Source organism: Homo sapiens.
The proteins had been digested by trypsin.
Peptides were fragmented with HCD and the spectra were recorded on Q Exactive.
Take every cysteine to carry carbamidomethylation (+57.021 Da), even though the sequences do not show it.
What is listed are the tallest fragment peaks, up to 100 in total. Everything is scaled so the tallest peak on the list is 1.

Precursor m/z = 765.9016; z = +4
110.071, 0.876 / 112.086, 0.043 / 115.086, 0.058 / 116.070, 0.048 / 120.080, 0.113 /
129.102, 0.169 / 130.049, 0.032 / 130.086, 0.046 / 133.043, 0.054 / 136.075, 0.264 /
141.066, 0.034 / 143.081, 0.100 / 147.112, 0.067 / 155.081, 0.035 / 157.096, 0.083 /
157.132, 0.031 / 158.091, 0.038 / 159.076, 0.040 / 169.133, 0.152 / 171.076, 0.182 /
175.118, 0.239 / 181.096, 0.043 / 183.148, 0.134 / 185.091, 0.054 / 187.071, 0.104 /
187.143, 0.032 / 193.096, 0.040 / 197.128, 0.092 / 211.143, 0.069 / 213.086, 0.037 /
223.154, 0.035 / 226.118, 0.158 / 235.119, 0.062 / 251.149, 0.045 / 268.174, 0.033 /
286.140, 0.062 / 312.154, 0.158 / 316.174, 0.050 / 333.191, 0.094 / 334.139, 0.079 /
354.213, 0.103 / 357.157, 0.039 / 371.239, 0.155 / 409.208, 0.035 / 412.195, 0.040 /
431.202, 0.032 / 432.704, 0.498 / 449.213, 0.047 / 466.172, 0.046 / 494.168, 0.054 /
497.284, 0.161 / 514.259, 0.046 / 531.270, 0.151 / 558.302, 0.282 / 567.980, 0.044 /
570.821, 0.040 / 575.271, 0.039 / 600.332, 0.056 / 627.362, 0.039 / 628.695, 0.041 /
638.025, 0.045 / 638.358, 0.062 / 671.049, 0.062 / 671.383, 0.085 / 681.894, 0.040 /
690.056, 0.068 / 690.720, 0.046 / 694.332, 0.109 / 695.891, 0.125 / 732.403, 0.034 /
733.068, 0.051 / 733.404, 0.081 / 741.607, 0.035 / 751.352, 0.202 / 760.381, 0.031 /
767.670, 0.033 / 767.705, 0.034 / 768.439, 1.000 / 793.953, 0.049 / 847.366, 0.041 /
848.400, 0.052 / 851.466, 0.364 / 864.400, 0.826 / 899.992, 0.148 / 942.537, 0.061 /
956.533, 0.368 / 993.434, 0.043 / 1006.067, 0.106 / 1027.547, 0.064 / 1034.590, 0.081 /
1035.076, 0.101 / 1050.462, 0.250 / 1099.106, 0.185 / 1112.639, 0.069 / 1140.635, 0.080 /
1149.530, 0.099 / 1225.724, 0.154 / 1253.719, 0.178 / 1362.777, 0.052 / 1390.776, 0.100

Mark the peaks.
{"175.118": "y1", "371.239": "y3", "531.270": "y4", "694.332": "y5", "751.352": "y6", "864.400": "y7", "432.704": "y7 2+", "1050.462": "y9", "1149.530": "y10", "575.271": "y10 2+", "497.284": "b4", "1027.547": "b10", "1140.635": "b11", "570.821": "b11 2+", "1253.719": "b12", "627.362": "b12 2+", "1390.776": "b13", "695.891": "b13 2+", "793.953": "b15 2+", "851.466": "b16 2+", "567.980": "b16 3+", "899.992": "b17 2+", "600.332": "b17 3+", "956.533": "b18 2+", "638.025": "b18 3+", "1006.067": "b19 2+", "671.049": "b19 3+", "690.056": "b20 3+", "1099.106": "b21 2+", "733.068": "b21 3+", "158.091": "y1-NH3", "354.213": "y3-NH3", "847.366": "y7-NH3", "268.174": "b2-NH3", "1112.639": "a11", "1225.724": "a12", "1362.777": "a13", "129.102": "VG-CO internal", "141.066": "GT-H2O internal", "143.081": "P[Oxidation]G-CO internal", "157.096": "VG internal", "159.076": "GT internal", "169.133": "PV-CO internal", "171.076": "P[Oxidation]G internal", "183.148": "PI-CO internal", "185.091": "PD-CO internal", "187.071": "GE internal", "197.128": "PV internal", "211.143": "PI internal", "213.086": "PD internal", "223.154": "LH-CO internal", "235.119": "HP internal", "251.149": "LH internal", "286.140": "VGE internal", "312.154": "PVD internal", "334.139": "P[Oxidation]GY internal", "357.157": "CPV internal", "409.208": "PVDP internal", "449.213": "HPVD internal", "494.168": "P[Oxidation]GYC internal", "110.071": "imm. H", "112.086": "imm. R-NH3", "133.043": "imm. C(cam)", "136.075": "imm. Y", "638.358": "b18 3+ 13C", "671.383": "b19 3+ 13C", "733.404": "b21 3+ 13C"}

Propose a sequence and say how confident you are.
1) RKPDGTTTLGLLHPVDPIVGEP[Oxidation]GYCPVR	90%

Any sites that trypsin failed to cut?
1 (after R1).

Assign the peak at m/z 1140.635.
Identity of m/z 1140.635: b11 - the first 11 residues (RKPDGTTTLGL), charge 1+.

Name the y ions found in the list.
y1, y3, y4, y5, y6, y7, y9 and y10.